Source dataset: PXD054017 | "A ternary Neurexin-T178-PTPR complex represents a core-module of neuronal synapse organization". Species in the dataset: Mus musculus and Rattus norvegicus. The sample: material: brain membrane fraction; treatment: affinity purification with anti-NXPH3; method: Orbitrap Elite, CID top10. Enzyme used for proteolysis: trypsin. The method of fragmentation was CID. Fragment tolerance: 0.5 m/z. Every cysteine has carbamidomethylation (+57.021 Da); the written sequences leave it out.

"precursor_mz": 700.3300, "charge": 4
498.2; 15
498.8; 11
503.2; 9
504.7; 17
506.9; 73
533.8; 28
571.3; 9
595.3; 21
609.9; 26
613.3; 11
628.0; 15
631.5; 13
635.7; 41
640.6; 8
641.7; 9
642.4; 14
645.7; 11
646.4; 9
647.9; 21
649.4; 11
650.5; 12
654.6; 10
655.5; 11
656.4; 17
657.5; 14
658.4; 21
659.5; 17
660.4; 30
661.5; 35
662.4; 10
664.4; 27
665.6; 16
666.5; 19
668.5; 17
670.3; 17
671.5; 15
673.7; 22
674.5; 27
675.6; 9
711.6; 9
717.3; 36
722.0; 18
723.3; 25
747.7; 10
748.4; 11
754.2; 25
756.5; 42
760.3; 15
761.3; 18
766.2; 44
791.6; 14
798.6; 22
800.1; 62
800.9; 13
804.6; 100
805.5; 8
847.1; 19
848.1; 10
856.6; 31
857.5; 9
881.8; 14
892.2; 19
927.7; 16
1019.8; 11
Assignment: GSDKDEEPSAALSHGQGYRPCGRPAR
Certainty: confident, 99%
PTMs: only the fixed ones; Share of listed intensity explained: 27%; Cleavages seen: 8 of 25; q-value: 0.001; Protein match: Seipin (Bscl2, A0A0R4J225); Protein's organism: Mus musculus; Observed mass: 2797.291 Da; Order taken from the database: G1-K4, P8-S9, H14-R26
Explained peaks:
b5+ 503.2
y13++ 756.5
b7+ 761.3
y21+++ 766.2
y14++ 800.1
y22+++ 804.6
y15++ 856.6
y16++ 892.2
y17++ 927.7
y19++ 1019.8